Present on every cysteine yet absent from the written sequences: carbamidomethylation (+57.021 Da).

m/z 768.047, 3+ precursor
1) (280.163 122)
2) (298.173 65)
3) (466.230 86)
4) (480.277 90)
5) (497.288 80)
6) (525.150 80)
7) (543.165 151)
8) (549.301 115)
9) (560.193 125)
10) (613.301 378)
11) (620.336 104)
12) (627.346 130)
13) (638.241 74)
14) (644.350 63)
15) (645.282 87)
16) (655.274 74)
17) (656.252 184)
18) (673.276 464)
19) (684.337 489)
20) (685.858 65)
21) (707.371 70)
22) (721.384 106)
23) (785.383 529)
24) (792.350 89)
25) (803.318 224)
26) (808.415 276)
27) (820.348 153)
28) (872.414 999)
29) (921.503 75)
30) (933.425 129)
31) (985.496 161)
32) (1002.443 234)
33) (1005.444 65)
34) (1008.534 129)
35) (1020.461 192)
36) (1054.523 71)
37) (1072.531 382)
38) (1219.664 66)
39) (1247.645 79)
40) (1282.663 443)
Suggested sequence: SNDENLFLSPISISTAFAM(ox)TK
Estimated confidence: uncertain, 50%
Close rivals: SNDENIFLSPISISTAFAM(ox)TK, uncertain, 50%
Precursor neutral mass: 2301.119 Da
Fragment ions under the best match:
872.414: y8
785.383: y7
684.337: y6
673.276: b6
1282.663: y12
1072.531: y10
613.301: y5
808.415: y8-CH4SO
1002.443: b9-H2O
803.318: b7-NH3
1020.461: b9
656.252: b6-NH3
985.496: y9
820.348: b7
543.165: b5-NH3
933.425: b8
1008.534: y10-CH4SO
560.193: b5
280.163: internal-LSP-H2O
549.301: y5-CH4SO
721.384: y7-CH4SO
620.336: y6-CH4SO
792.350: a7
645.282: a6
466.230: y4
921.503: y9-CH4SO
1054.523: y10-H2O
298.173: internal-LSP

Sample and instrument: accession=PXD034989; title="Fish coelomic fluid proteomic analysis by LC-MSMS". Digest: trypsin. For these measurements the instrument was timsTOF Pro.